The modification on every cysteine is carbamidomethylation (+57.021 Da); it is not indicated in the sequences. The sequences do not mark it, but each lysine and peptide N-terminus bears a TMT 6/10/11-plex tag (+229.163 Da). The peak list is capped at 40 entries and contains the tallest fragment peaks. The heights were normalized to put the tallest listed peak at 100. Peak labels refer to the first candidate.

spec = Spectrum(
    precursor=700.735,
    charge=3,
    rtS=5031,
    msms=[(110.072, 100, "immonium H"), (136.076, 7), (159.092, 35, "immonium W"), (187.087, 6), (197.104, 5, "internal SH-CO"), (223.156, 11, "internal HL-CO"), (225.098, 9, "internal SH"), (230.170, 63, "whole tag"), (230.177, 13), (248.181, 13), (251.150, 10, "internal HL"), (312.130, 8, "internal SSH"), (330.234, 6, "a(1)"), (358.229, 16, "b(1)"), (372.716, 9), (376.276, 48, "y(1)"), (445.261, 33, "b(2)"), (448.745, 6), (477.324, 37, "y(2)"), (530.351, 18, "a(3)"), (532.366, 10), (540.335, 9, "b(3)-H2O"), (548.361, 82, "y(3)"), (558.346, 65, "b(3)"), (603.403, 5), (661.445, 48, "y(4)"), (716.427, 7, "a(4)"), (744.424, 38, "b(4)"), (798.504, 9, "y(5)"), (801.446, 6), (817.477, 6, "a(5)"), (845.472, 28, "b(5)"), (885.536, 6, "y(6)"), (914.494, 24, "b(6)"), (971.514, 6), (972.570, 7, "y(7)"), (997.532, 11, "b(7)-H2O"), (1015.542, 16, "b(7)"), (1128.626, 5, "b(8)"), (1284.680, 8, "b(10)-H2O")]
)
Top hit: QSIWTS[-18.0106]TISSHLATK
Confidence: 0.75
Other contenders: QSIWTST[-18.0106]ISSHLATK - 0.10
These differ only in where the modification sits.
Protein: Dihydropteridine reductase (QDPR, P09417) | Location: 110-124 | Precursor neutral mass: 2099.183 Da

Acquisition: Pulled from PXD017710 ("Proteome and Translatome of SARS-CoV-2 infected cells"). The biological source of the sample is Homo sapiens. Conditions of this sample: run type: fraction series; material: cells; fraction: 8. Proteins were cut into peptides with trypsin. Fragment spectra were generated by HCD and measured on Q Exactive HF.